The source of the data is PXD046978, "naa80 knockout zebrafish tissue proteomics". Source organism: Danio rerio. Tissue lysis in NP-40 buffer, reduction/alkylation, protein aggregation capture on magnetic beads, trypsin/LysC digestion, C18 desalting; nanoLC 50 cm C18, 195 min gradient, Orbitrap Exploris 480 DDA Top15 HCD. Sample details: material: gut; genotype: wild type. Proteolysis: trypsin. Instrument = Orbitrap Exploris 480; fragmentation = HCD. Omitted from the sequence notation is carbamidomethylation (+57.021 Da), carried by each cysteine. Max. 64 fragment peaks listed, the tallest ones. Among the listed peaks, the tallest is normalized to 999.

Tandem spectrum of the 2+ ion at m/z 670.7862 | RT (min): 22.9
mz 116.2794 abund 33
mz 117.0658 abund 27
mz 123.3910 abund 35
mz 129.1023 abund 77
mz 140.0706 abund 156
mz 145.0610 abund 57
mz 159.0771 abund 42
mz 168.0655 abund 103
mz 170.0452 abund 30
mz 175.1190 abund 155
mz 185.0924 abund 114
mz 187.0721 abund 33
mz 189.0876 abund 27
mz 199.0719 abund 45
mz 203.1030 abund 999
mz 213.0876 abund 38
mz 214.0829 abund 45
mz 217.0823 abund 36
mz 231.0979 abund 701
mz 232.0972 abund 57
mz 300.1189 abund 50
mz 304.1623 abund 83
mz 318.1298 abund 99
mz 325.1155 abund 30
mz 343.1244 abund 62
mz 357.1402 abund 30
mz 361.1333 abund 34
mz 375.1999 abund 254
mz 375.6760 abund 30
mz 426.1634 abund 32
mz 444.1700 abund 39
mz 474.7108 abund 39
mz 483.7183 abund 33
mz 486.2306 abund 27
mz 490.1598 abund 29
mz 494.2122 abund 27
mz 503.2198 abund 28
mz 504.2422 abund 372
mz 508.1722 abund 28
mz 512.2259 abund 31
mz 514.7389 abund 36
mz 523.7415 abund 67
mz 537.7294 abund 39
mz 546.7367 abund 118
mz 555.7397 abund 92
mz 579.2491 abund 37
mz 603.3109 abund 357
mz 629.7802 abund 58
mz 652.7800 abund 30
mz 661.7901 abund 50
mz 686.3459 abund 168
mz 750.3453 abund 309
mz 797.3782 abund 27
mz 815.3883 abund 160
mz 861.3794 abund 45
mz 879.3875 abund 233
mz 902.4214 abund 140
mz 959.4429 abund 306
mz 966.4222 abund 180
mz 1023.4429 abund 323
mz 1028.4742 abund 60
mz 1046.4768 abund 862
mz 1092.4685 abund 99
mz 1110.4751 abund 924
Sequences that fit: {"TESGSEM[Oxidation]VEAER": "99%"}
Chemical formula: C51H85N15O25S; Calculated mass: 1339.5562 Da; Backbone bonds with an ion: 10 of 11; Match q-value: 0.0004; Protein: Complement C3a.1 precursor (c3a.1, A0A8M1P7C1); Residues: 327-338; Neutral mass: 1339.558 Da; Cleavage: one end was not made by the enzyme; Residues whose order the peaks leave open: T1-E2
Matched peaks: 117.0658 (int. SG-CO), 145.0610 (int. SG), 175.1190 (y1), 189.0876 (int. ES-CO), 199.0719 (int. ES-H2O), 203.1030 (a2), 213.0876 (b2-H2O), 217.0823 (int. ES), 231.0979 (b2), 300.1189 (b3-H2O), 304.1623 (y2), 318.1298 (b3), 357.1402 (b4-H2O), 361.1333 (int. ESGS), 375.1999 (y3), 375.6760 (y6++), 444.1700 (b5-H2O), 474.7108 (y8-H2O++), 483.7183 (y8++), 486.2306 (y4-H2O), 503.2198 (y9-H2O++), 504.2422 (y4), 512.2259 (y9++), 523.7415 (y10-CH4SO++), 546.7367 (y10-H2O++), 555.7397 (y10++), 603.3109 (y5), 686.3459 (y6-CH4SO), 750.3453 (y6), 815.3883 (y7-CH4SO), 861.3794 (y7-H2O), 879.3875 (y7), 902.4214 (y8-CH4SO), 959.4429 (y9-CH4SO), 966.4222 (y8), 1023.4429 (y9), 1046.4768 (y10-CH4SO), 1092.4685 (y10-H2O), 1110.4751 (y10)